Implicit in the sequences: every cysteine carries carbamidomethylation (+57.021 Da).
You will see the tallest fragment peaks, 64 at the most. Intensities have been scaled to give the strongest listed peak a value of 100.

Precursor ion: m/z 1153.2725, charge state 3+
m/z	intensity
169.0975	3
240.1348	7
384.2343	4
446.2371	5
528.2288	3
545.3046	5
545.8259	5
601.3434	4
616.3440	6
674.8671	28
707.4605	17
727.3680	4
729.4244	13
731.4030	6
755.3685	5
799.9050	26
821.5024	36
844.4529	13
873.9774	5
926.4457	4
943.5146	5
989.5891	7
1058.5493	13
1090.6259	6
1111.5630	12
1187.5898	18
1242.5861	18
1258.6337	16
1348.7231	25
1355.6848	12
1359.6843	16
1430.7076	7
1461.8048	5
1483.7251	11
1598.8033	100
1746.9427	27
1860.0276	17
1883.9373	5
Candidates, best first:
#1 NRIPIINPATEEIIGDIPAATAEDVDIAVEAAR 0.99
PTMs: none; Molecular formula: C150H249N41O52; Monoisotopic mass: 3456.8100 Da; Precursor error: -4.1 ppm; Share of listed intensity explained: 92%; Cleavages seen: 21 of 32; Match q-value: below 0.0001; Neutral mass: 3456.796 Da; Order not shown by the fragments: N1-I3, P4-I6, P8-A9, G15-D16, P18-A19, E30-R33
Labelled peaks: y16 = 1598.8033 | b7 = 821.5024 | b12^2+ = 674.8671 | b16 = 1746.9427 | y16^2+ = 799.9050 | b12 = 1348.7231 | y11 = 1187.5898 | b17 = 1860.0276 | b6 = 707.4605 | y12 = 1258.6337 | y13 = 1359.6843 | y7 = 729.4244 | y10 = 1058.5493 | y8 = 844.4529 | y22-17^2+ = 1111.5630 | y15-18 = 1483.7251 | b9 = 989.5891 | PAA internal = 240.1348 | y14 = 1430.7076 | b13^2+ = 731.4030 | b10 = 1090.6259 | y6 = 616.3440 | b16^2+ = 873.9774 | b10^2+ = 545.8259 | b13 = 1461.8048 | y19 = 1883.9373 | y5 = 545.3046 | y9 = 943.5146 | y4 = 446.2371 | b11-18^2+ = 601.3434 | b3 = 384.2343 | PATEE internal = 528.2288 | PA internal = 169.0975

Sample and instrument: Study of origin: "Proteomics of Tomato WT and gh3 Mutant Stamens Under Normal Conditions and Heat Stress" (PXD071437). Organism(s): Solanum lycopersicum. Experimental condition: strain: Micro-Tom; material: stamens from 10 mm floral buds. Proteolysis: trypsin. Which instrument? Q Exactive.